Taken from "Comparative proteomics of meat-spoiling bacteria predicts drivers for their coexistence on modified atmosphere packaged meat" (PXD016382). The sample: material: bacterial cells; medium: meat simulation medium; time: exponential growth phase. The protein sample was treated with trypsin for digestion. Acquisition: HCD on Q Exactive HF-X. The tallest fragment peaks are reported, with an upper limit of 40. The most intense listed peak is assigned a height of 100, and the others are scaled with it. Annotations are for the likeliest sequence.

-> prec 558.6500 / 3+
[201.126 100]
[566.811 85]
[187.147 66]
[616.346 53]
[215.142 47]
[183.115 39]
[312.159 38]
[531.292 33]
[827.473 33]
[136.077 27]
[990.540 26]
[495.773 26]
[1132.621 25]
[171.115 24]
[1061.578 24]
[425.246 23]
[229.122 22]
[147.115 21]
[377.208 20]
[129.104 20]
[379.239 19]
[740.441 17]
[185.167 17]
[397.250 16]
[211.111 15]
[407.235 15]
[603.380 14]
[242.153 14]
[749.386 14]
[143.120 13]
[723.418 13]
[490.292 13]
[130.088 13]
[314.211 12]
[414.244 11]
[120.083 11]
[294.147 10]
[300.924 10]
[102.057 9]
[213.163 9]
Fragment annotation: 102.057 is a1 | 129.104 is y1-H2O | 130.088 is y1-NH3 | 136.077 is immonium Y | 143.120 is internal VA-CO | 147.115 is y1 | 171.115 is internal VA | 185.167 is internal LV-CO | 187.147 is internal TL-CO | 201.126 is a2 | 211.111 is b2-H2O | 213.163 is internal LV | 215.142 is internal TL | 229.122 is b2 | 242.153 is internal VAA | 312.159 is b3-H2O | 314.211 is internal VTL | 377.208 is y3 | 414.244 is y7²⁺ | 425.246 is b4-H2O | 490.292 is y4 | 495.773 is y8²⁺ | 531.292 is y9²⁺ | 566.811 is y10²⁺ | 603.380 is y5 | 616.346 is y11²⁺ | 723.418 is y13²⁺ | 740.441 is y6 | 827.473 is y7 | 990.540 is y8 | 1061.578 is y9 | 1132.621 is y10
Top hit: EVTLVAAYSHLITEK
ID confidence: near certain
Also possible: none found
Modified residues: none | Calculated monoisotopic mass: 1672.9036 Da | Precursor error: +14.7 ppm | Matched intensity: 87% | Cleavages seen: 11 of 14 | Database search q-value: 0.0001 | Precursor neutral mass: 1672.928 Da